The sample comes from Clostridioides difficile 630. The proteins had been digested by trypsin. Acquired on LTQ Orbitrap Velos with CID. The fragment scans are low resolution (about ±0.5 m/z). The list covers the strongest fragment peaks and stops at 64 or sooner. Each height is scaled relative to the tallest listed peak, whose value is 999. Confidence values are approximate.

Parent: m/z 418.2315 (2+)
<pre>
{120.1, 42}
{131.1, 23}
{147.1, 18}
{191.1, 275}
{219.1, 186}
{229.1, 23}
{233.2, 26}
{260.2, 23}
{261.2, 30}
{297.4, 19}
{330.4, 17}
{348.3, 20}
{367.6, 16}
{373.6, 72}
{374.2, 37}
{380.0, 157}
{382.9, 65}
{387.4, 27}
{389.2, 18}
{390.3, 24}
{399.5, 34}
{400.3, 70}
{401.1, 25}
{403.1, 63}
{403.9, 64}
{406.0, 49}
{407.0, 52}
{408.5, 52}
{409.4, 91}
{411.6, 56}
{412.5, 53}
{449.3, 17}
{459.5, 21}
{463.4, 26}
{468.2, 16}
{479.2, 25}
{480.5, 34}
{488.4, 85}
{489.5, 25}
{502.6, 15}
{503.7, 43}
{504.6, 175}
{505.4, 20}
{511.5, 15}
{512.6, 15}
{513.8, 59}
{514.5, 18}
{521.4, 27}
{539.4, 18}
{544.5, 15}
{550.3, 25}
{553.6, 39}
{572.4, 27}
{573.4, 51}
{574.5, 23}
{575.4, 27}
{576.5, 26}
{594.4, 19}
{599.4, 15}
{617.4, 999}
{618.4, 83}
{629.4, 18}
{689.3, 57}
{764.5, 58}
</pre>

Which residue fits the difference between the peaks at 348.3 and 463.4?
Taking the difference yields 115.1, in agreement with aspartate (D), residue mass 115.0.

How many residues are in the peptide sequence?
Its length is 7 residues.

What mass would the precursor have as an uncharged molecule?
Neutral mass: 834.448 Da; formula: (m/z − 1.00728) × 2.

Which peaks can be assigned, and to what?
260.2: y2+ +LK, 488.4: y4+ +DI, 617.4: y5+ +E, 764.5: y6+ +F, 219.1: b2+ +AF, 348.3: b3+ +E, 463.4: b4+ +D, 689.3: b6+ +IL, 191.1: a2+, 409.4: prec-H2O++, 120.1: F immonium, 489.5: y4+ isotope, 618.4: y5+ isotope

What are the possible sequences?
1) AFEDILK, probability 0.99

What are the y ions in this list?
y2, y4, y5 and y6.

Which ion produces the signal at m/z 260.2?
m/z 260.2 is y2+: the last 2 residues (LK), charge 1+.